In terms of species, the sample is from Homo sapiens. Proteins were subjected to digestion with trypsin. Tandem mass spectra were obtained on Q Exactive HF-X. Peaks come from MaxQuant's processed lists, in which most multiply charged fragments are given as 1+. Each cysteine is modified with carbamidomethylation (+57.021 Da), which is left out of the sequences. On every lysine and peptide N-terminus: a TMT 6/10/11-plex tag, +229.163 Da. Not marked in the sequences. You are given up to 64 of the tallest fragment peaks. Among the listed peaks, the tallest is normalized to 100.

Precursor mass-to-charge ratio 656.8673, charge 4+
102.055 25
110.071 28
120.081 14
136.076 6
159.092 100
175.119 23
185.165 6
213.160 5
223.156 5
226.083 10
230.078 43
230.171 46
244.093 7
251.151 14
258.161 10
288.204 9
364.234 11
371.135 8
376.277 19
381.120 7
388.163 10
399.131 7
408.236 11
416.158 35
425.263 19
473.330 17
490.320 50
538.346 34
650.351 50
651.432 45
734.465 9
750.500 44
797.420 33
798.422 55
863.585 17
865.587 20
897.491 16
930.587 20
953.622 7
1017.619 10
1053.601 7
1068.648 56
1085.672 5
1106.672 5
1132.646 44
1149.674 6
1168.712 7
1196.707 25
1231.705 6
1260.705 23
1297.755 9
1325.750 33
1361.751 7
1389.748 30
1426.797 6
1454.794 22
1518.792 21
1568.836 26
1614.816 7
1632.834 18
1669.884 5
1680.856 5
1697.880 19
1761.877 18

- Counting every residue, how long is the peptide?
  18 residues long.

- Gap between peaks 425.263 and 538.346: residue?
  Taking the difference yields 113.083, in agreement with leucine or isoleucine (L/I), residue mass 113.084.

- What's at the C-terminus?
  The residue is arginine (R).

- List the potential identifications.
  M[+15.9949]KPVSDQEENELVILHLR [0.99]

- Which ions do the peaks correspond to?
  102.055 [immonium E], 110.071 [immonium H], 175.119 [y1], 230.171 [whole tag], 288.204 [y2], 364.234 [int. ILH], 408.236 [y3-NH3], 425.263 [y3], 538.346 [y4], 651.432 [y5], 734.465 [b2], 750.500 [y6], 863.585 [y7], 930.587 [b4], 953.622 [b5-CH4SO], 1017.619 [b5], 1068.648 [b6-CH4SO], 1106.672 [y9], 1132.646 [b6], 1196.707 [b7-CH4SO], 1260.705 [b7], 1325.750 [b8-CH4SO], 1361.751 [a8], 1389.748 [b8], 1454.794 [b9-CH4SO], 1518.792 [b9], 1568.836 [b10-CH4SO], 1614.816 [b10-H2O], 1632.834 [b10], 1697.880 [b11-CH4SO], 1761.877 [b11]

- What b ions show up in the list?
  b2, b4, b5, b6, b7, b8, b9, b10 and b11.

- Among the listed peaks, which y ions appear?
  y1, y2, y3, y4, y5, y6, y7 and y9.